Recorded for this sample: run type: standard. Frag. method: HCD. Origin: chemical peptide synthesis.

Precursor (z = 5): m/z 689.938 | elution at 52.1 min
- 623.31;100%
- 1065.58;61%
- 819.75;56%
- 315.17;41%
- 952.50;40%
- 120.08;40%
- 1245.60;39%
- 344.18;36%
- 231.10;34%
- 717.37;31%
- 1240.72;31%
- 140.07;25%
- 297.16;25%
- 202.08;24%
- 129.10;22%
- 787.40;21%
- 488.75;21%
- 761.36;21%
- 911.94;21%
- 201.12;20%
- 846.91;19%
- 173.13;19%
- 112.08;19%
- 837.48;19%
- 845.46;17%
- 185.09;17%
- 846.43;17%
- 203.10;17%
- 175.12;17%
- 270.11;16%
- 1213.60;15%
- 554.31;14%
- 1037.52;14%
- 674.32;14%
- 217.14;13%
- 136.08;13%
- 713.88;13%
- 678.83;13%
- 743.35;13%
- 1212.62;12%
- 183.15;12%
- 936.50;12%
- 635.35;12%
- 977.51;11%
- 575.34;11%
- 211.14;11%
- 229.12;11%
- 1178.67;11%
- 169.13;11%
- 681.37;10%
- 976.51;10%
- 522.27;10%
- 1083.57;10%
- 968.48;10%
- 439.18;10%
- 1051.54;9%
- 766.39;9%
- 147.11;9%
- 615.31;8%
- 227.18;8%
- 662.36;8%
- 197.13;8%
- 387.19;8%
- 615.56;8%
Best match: TELMQASLDPSVTHLMGLFEPGDMKYEIHR
Match confidence: 99%
Modified residues: none | Theoretical neutral mass: 3444.6516 Da | Share of listed intensity explained: 55%
Explained peaks: F immonium (120.08), Y immonium (136.08), int. SL-CO (173.13), y1 (175.12), int. PS (185.09), int. SL (201.12), a2 (203.10), int. LD (229.12), b2 (231.10), int. PGD (270.11), b3 (344.18), y7++ (488.75), int. PSVTH (522.27), y4 (554.31), y10++ (623.31), int. PSVTHL (635.35), b6 (674.32), y11-H2O++ (678.83), y5 (717.37), b7-H2O (743.35), b7 (761.36), y20+++ (787.40), y21+++ (819.75), y6 (845.46), y14++ (846.43), y15++ (911.94), y16++ (968.48), y7 (976.51), y7 isotope (977.51), y10 (1245.60)